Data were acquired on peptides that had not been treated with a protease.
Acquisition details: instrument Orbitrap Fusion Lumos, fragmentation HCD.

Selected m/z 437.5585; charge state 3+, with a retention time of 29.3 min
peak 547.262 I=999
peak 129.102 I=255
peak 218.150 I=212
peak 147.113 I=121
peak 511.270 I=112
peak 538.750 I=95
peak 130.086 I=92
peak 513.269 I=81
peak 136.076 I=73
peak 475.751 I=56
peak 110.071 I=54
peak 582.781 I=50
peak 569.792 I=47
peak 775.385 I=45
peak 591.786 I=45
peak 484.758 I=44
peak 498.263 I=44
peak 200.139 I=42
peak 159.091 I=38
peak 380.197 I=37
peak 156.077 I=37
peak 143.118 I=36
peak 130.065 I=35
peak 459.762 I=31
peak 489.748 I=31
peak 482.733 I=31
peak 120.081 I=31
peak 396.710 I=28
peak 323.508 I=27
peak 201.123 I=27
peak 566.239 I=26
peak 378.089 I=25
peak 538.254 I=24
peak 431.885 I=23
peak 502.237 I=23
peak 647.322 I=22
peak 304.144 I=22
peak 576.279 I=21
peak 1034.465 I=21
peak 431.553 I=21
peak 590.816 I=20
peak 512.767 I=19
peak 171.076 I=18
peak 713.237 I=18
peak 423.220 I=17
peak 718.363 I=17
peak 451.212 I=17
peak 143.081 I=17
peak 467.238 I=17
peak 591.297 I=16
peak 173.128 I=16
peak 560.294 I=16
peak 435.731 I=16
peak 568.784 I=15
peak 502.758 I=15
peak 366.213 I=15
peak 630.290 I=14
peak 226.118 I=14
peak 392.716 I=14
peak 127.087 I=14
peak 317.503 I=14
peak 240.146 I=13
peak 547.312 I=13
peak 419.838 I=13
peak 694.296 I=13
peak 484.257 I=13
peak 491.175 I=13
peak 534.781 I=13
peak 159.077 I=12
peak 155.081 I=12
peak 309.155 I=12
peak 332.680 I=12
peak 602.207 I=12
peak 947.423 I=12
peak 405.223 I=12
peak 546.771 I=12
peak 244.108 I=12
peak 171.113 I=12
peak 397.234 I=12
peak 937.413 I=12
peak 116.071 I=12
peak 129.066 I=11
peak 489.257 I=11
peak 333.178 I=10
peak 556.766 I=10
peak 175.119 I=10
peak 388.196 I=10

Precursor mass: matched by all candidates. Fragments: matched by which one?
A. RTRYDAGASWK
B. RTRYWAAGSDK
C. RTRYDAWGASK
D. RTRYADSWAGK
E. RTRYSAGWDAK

RTRYSAGWDAK, labeled E. How many b and y ions match? 3 for A, 2 for B, 2 for C, 2 for D and 9 for E.

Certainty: 0.99
Ion assignments: 129.066 int. AG, 129.102 y1-H2O, 130.086 y1-NH3, 136.076 imm Y, 147.113 y1, 159.077 int. SA, 159.091 imm W, 200.139 y2-H2O, 201.123 y2-NH3, 218.150 y2, 240.146 b2-H2O, 244.108 int. GW, 332.680 b5 2+, 333.178 y3, 388.196 b7-NH3 2+, 396.710 b7 2+, 397.234 b3-NH3, 431.553 p-H2O 3+, 431.885 p-NH3 3+, 489.748 b8 2+, 538.254 b9-H2O 2+, 538.750 b9-NH3 2+, 547.262 b9 2+, 560.294 b4-NH3, 568.784 y10-H2O 2+, 576.279 y5, 582.781 b10 2+, 630.290 y6-NH3, 718.363 b6-NH3, 775.385 b7-NH3